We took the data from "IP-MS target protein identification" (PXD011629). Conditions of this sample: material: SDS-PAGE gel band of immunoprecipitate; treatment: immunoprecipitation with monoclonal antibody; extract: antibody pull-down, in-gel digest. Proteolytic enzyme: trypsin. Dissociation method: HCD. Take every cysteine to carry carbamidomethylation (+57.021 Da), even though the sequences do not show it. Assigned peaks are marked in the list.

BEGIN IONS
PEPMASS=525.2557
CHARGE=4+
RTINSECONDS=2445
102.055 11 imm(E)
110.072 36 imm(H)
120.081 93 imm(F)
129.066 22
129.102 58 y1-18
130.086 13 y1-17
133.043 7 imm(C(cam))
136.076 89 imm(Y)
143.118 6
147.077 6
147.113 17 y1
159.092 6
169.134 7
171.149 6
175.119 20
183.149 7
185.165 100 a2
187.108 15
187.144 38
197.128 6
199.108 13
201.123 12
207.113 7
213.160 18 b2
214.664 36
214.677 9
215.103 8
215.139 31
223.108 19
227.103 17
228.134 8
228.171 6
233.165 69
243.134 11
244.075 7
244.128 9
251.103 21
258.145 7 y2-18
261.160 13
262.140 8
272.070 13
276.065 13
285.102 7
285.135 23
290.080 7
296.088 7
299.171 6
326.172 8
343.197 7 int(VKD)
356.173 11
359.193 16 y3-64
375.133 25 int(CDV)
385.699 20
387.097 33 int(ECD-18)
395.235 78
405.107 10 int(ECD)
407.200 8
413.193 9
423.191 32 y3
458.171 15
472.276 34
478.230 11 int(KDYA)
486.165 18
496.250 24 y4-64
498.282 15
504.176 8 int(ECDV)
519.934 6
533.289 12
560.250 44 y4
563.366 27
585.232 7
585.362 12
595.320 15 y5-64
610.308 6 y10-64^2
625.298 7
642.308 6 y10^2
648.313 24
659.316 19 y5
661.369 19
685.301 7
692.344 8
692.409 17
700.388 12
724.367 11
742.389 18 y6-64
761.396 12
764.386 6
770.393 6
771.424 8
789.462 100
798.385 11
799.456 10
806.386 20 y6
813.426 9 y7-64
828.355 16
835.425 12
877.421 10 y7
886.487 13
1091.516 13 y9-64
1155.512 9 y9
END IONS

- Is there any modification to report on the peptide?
  Yes. The peptide carries the following: oxidation on M15.

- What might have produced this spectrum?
  VIECDVVKDYAFVHM(ox)EK
Probability: 99%
Also possible: -

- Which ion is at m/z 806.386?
  The signal at m/z 806.386 corresponds to y6, namely the last 6 residues (FVHMEK), charge 1+.